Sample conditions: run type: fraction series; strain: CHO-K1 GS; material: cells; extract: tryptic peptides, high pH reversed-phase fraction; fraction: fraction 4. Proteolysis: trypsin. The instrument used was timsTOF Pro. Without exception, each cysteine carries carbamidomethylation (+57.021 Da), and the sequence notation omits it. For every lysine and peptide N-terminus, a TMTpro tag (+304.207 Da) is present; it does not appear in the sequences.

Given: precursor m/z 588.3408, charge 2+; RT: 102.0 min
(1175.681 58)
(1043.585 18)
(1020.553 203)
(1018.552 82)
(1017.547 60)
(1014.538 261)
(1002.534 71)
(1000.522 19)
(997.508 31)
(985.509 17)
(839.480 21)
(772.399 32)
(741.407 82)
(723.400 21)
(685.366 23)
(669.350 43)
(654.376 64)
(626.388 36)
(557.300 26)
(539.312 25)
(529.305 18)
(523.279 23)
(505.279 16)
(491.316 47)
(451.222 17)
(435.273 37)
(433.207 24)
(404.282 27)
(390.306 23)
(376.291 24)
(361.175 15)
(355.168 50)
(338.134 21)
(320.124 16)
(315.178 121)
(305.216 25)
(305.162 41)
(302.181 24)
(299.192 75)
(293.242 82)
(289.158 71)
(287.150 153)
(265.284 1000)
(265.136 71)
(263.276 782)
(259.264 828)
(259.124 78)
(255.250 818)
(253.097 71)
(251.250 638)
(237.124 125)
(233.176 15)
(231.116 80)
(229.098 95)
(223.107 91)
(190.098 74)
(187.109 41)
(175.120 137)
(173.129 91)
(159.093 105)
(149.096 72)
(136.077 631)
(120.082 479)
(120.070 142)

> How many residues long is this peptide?
Residues: 7.

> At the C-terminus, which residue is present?
Arginine [R].

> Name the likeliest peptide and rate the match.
{"VSYSLFR": "99%"}

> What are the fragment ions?
mz,ion
136.077,Y immonium
120.082,F immonium
175.120,y1
741.407,b4
654.376,b3
1175.681,prec
491.316,b2
305.162,y2-NH3
435.273,y3
626.388,a3
772.399,y6
404.282,b1
305.216,tag ion
376.291,a1
685.366,y5
723.400,b4-H2O
505.279,y4-NH3

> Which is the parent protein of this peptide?
Very-long-chain 3-oxoacyl-CoA reductase (Hsd17b12, G3HWX8), residues 26 to 32.